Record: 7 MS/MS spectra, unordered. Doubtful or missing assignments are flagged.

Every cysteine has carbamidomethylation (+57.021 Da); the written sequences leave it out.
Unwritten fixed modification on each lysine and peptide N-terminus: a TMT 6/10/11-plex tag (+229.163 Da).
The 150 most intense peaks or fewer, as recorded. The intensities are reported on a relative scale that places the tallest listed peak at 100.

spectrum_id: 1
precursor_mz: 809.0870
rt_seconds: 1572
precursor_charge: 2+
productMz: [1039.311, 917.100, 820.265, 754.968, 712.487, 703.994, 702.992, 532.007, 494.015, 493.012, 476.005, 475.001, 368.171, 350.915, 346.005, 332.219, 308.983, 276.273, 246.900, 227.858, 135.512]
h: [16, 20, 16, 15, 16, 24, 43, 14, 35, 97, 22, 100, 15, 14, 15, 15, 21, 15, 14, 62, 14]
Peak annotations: none
Likeliest peptide: no confident match
Measured neutral mass: 1616.159 Da

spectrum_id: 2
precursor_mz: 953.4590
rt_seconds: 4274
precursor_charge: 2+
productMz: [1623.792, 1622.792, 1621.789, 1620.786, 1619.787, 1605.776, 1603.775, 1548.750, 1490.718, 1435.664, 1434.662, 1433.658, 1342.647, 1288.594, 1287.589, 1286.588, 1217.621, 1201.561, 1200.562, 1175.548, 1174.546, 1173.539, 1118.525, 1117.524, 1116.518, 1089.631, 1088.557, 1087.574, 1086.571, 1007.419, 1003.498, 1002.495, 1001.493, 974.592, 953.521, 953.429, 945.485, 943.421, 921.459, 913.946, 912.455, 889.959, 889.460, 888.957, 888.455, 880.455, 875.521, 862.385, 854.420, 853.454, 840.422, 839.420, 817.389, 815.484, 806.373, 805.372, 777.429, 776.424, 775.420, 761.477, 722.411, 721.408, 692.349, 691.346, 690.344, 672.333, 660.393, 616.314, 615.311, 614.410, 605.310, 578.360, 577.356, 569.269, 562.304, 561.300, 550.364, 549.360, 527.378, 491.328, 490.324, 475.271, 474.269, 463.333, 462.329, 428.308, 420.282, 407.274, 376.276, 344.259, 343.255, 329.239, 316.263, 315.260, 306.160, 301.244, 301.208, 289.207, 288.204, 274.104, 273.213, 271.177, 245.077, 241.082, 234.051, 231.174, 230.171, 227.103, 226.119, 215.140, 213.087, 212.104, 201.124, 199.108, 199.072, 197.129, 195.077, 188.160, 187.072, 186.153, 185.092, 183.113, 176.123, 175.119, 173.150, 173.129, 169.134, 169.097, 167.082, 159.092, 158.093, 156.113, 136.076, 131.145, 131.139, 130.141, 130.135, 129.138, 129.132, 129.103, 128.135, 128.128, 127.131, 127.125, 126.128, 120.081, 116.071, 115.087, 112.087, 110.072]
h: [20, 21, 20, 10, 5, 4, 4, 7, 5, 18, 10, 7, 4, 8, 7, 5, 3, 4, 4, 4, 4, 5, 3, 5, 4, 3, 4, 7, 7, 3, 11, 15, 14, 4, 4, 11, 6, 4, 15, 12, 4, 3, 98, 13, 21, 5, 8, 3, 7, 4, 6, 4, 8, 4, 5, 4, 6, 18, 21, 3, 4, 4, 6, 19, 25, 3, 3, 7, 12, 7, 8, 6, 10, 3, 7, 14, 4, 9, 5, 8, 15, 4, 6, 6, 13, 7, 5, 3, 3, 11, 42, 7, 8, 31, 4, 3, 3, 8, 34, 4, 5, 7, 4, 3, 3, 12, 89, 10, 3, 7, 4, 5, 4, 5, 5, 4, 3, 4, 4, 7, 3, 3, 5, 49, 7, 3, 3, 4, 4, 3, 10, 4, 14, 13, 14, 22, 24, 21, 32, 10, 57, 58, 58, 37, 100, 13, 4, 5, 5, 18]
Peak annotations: none
Likeliest peptide: not identified
Measured neutral mass: 1904.903 Da

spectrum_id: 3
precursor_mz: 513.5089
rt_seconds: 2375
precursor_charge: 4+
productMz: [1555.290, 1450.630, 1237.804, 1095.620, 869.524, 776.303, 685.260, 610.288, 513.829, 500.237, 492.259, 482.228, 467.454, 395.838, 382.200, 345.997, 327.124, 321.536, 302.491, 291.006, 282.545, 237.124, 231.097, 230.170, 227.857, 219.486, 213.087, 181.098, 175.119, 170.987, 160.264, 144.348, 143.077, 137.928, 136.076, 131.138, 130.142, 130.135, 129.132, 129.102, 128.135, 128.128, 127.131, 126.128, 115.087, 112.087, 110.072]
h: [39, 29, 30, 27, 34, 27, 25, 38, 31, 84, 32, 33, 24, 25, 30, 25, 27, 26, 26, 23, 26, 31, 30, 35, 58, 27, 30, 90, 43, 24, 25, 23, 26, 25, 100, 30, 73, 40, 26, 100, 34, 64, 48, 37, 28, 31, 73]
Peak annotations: none
Likeliest peptide: unassigned
Measured neutral mass: 2050.006 Da

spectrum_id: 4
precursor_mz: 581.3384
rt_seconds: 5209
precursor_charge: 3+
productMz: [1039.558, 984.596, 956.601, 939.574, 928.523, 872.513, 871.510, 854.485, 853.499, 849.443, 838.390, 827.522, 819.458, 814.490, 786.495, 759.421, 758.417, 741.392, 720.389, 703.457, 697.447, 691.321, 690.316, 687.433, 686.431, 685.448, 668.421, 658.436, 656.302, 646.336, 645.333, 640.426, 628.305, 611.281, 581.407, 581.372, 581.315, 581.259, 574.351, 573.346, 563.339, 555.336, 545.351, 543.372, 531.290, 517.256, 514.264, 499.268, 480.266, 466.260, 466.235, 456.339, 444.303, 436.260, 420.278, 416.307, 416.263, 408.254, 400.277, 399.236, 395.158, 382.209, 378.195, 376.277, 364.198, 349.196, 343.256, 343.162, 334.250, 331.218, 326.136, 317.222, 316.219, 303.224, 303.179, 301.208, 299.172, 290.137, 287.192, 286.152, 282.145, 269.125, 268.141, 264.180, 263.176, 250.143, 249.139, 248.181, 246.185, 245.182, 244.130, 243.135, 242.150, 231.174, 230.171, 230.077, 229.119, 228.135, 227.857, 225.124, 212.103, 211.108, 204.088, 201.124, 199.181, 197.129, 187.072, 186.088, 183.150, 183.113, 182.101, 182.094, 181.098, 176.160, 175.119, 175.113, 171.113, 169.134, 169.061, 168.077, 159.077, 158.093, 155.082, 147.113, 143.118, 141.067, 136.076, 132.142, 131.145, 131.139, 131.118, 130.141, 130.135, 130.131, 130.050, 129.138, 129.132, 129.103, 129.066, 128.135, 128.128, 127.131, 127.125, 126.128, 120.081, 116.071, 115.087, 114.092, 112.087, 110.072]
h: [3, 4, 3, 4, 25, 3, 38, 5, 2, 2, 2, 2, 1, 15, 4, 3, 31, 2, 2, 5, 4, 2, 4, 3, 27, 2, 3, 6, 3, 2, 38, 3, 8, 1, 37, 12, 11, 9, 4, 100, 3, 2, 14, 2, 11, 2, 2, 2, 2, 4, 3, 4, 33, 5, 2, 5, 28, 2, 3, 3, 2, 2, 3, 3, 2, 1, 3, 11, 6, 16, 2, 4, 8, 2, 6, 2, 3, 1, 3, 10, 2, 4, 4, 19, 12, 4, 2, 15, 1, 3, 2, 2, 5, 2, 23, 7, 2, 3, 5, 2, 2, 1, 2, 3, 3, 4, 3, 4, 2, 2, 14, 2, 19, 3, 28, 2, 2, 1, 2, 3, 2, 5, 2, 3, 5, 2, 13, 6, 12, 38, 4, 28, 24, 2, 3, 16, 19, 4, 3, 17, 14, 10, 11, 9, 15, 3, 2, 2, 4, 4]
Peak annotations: none
Likeliest peptide: no reliable match
Measured neutral mass: 1740.993 Da

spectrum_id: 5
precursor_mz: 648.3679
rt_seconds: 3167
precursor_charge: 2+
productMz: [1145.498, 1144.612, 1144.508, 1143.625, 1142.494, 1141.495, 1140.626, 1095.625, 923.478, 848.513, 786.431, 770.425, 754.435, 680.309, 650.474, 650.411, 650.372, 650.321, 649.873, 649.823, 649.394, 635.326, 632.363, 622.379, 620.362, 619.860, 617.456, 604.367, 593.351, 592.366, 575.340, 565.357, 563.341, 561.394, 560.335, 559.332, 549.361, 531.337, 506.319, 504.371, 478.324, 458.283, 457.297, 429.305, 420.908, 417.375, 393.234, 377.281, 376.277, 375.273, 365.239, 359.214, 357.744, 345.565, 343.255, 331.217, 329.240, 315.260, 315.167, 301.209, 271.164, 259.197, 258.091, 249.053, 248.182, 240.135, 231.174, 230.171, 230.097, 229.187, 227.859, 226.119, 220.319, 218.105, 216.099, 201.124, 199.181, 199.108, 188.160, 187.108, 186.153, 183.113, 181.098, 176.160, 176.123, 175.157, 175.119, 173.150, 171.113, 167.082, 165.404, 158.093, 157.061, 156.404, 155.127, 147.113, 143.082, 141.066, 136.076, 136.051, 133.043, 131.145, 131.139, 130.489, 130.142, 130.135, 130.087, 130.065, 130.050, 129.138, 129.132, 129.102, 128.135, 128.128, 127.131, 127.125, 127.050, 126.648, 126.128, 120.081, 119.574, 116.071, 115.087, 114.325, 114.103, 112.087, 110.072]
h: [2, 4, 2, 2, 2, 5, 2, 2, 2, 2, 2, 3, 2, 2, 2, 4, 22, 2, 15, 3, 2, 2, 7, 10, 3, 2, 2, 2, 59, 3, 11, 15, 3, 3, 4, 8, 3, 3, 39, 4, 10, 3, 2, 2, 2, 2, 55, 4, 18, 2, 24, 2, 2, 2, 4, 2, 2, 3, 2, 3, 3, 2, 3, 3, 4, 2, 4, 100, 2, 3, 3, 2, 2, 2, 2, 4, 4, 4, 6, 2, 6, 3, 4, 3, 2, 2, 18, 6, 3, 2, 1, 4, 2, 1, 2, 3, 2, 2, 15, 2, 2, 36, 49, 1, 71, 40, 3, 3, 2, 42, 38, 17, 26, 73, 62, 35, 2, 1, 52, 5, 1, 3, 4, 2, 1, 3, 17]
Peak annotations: none
Likeliest peptide: no peptide assigned
Measured neutral mass: 1294.721 Da

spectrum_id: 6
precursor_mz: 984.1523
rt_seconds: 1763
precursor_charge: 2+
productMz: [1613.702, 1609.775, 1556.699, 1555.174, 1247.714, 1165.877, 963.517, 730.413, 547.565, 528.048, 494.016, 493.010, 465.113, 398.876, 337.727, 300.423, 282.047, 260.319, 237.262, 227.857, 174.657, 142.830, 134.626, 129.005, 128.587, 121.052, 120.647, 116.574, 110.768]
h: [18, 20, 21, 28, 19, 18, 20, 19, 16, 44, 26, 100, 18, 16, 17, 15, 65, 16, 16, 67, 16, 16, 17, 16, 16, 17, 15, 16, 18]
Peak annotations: none
Likeliest peptide: unassigned
Measured neutral mass: 1966.290 Da

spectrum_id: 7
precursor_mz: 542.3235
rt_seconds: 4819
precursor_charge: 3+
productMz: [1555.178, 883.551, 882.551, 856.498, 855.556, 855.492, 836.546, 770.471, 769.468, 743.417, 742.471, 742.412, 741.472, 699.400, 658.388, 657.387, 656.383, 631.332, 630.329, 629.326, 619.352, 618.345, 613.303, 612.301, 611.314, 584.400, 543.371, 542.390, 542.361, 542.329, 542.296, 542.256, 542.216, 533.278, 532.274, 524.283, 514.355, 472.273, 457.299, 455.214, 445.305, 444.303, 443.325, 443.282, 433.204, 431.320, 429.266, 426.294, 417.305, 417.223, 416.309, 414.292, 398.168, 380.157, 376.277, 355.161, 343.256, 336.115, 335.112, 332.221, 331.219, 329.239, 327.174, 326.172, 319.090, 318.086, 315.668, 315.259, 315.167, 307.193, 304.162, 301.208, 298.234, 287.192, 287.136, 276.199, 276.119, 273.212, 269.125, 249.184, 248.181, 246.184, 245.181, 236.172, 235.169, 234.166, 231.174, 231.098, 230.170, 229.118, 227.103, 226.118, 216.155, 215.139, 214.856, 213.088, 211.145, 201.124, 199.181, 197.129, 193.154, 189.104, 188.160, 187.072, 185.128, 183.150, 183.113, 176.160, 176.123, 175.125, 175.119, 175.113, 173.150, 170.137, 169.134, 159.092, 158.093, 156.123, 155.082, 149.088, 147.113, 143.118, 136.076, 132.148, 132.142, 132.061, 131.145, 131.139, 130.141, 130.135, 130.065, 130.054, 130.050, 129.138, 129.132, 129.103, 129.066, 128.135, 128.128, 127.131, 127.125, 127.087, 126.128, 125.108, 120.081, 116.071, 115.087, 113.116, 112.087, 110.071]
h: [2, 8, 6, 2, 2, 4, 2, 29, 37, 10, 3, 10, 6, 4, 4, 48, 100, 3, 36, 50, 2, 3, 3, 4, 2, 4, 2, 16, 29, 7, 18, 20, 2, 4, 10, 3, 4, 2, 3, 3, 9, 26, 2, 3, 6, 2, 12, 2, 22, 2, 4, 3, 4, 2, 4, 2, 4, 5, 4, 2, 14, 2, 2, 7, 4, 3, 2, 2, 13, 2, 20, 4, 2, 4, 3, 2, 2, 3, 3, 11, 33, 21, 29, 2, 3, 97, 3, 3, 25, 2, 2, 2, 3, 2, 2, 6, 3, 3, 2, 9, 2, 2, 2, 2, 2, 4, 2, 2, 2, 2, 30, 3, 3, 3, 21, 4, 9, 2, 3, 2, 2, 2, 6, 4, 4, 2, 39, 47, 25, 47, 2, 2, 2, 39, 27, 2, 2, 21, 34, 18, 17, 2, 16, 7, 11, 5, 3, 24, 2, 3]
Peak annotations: none
Likeliest peptide: unidentified
Measured neutral mass: 1623.949 Da

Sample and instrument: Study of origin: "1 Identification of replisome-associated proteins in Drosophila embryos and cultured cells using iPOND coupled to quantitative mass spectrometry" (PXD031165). Source organism: Drosophila melanogaster. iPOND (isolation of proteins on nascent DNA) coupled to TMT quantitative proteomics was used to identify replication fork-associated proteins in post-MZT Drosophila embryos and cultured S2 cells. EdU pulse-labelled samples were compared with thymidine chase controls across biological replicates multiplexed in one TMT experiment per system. Protease: trypsin. Fragmentation type: HCD.